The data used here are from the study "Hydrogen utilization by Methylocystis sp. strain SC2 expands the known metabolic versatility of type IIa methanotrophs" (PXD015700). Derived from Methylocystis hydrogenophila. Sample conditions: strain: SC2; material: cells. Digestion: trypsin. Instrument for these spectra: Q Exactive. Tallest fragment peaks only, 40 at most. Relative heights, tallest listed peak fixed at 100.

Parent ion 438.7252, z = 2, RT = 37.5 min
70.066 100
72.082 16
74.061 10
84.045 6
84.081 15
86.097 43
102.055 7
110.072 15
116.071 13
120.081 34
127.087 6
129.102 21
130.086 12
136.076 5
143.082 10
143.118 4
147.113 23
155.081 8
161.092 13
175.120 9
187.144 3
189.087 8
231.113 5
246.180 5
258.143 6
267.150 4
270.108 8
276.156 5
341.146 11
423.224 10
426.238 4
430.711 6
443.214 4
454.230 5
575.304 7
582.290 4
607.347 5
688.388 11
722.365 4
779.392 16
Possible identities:
1. PGDAIFEK	0.99
Precursor error: -3.5 ppm; Matched intensity: 70%; Bond coverage: 7 of 7; Observed mass: 875.436 Da
Assignments: 70.07 immonium P | 84.05 immonium E-H2O | 84.08 immonium K-NH3 | 86.10 immonium L/I | 102.06 immonium E | 120.08 immonium F | 127.09 a2 | 129.10 y1-H2O | 130.09 y1-NH3 | 147.11 y1 | 155.08 b2 | 258.14 y2-H2O | 270.11 b3 | 276.16 y2 | 341.15 b4 | 423.22 y3 | 426.24 a5 | 454.23 b5 | 607.35 y5 | 722.37 y6 | 779.39 y7